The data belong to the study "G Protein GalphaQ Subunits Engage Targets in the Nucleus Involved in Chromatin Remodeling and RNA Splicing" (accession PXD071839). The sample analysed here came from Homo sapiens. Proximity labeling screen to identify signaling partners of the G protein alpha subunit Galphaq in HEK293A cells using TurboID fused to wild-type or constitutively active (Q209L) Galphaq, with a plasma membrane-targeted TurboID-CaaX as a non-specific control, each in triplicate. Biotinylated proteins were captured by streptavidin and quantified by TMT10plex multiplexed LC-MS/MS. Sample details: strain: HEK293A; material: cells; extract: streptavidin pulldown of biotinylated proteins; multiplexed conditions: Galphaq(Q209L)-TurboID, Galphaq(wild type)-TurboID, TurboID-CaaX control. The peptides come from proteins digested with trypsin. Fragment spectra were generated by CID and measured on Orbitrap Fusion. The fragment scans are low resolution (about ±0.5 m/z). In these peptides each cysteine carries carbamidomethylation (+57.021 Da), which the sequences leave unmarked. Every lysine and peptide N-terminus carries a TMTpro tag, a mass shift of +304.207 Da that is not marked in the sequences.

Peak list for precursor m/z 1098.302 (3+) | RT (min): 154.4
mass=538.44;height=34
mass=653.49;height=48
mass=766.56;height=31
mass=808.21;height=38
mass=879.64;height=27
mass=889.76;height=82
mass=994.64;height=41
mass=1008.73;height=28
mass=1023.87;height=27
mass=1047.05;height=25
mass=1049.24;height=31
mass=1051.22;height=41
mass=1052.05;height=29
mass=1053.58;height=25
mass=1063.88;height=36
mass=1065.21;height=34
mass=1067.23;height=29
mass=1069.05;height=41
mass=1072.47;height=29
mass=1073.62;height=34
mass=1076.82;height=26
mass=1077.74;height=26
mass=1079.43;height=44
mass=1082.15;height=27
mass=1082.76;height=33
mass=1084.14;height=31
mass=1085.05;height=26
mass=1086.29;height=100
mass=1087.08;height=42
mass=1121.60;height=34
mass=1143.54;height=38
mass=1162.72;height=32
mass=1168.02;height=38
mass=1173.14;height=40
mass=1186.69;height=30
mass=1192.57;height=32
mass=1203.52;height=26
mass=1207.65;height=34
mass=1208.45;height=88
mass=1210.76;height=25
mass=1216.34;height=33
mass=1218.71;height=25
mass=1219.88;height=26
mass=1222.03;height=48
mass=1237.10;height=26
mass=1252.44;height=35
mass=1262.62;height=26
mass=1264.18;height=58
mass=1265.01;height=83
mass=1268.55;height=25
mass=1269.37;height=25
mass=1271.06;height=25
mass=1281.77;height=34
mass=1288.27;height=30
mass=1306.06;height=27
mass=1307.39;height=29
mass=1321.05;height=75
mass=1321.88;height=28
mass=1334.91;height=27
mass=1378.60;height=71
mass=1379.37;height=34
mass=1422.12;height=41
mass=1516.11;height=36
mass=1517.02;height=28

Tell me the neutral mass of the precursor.
First m/z − 1.00728, then × 3: 3291.884 Da.

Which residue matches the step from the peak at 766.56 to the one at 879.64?
The residue matching the gap of 113.08 is leucine or isoleucine (L/I), residue mass 113.08.

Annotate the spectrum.
y2 538.44, y3 653.49, y4 766.56, y5 879.64, y6 1008.73, y7 1121.60, y8 1192.57, y9 1306.06, y11 1516.11, y16^2 1073.62, y19^2 1262.62, b11^2 808.21, b12^2 889.76, b14^2 994.64, b15^2 1051.22, b17^2 1143.54, b18^2 1207.65, b19^2 1264.18, b20^2 1321.05, b21^2 1378.60, b22^2 1422.12, y11 13C 1517.02

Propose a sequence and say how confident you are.
TYSLLHQWPALYPLIALELLDSK
Probability: 0.99

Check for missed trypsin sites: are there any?
There are none.

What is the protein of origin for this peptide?
Phosphatidylinositol 4-phosphate 3-kinase C2 domain-containing subunit alpha (PIK3C2A, O00443), residues 927 to 949.